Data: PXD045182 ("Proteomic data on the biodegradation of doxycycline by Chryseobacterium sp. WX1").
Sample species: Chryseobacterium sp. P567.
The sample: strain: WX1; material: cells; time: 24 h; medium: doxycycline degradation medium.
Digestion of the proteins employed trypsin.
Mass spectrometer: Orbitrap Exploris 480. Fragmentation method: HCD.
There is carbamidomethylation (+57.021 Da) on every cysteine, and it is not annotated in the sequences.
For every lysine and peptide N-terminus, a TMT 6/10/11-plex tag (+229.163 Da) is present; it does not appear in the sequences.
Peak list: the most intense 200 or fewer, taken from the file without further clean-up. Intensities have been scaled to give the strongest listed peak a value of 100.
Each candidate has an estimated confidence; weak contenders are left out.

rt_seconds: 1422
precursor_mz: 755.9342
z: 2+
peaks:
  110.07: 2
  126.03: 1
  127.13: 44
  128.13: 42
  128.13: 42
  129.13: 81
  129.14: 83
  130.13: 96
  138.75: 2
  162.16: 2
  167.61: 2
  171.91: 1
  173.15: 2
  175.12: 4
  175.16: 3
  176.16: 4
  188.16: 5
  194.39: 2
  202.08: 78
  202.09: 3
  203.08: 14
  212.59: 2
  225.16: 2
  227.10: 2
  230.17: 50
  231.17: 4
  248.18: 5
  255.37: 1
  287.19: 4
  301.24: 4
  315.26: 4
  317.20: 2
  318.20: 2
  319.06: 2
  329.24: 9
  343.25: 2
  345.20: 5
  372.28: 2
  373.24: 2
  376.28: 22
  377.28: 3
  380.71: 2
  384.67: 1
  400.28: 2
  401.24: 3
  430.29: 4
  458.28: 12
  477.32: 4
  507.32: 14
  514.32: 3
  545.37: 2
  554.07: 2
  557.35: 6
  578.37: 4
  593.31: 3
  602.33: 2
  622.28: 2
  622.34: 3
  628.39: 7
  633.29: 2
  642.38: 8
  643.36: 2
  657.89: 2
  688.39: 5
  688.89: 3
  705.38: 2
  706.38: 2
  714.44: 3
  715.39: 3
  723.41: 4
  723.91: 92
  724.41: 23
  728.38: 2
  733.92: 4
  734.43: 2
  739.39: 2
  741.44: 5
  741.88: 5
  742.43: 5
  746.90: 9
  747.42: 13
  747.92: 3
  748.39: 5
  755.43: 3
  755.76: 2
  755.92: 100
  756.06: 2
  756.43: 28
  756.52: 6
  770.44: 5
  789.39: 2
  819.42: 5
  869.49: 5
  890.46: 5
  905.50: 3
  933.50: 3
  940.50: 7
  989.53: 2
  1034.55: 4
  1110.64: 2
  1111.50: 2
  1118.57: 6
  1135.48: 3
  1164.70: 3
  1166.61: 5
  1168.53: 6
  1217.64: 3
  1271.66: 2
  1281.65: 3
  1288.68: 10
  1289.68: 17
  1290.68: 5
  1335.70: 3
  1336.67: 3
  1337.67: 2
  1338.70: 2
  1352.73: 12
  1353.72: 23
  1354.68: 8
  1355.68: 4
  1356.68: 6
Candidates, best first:
#1 GNLQQYTTK	highly likely
Cleavages seen: 8 of 8
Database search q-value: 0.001
Observed mass: 1509.854 Da
Residues the ladder does not order: none
Labelled peaks: 376.28 (y1 +K); 477.32 (y2 +T); 578.37 (y3 +T); 741.44 (y4 +Y); 869.49 (y5 +Q); 1110.64 (y7 +LQ); 287.19 (b1 +G); 401.24 (b2 +N); 514.32 (b3 +L); 642.38 (b4 +Q); 770.44 (b5 +Q); 933.50 (b6 +Y); 1034.55 (b7 +T); 1118.57 (b8-NH3); 373.24 (a2); 905.50 (a6); 747.42 (precursor-NH3++); 230.17 (tag ion); 127.13 (tag reporter); 128.13 (tag reporter); 128.13 (tag reporter); 129.13 (tag reporter); 129.14 (tag reporter); 130.13 (tag reporter); 231.17 (tag ion M+1); 377.28 (y1 M+1); 747.92 (precursor-NH3++ M+1)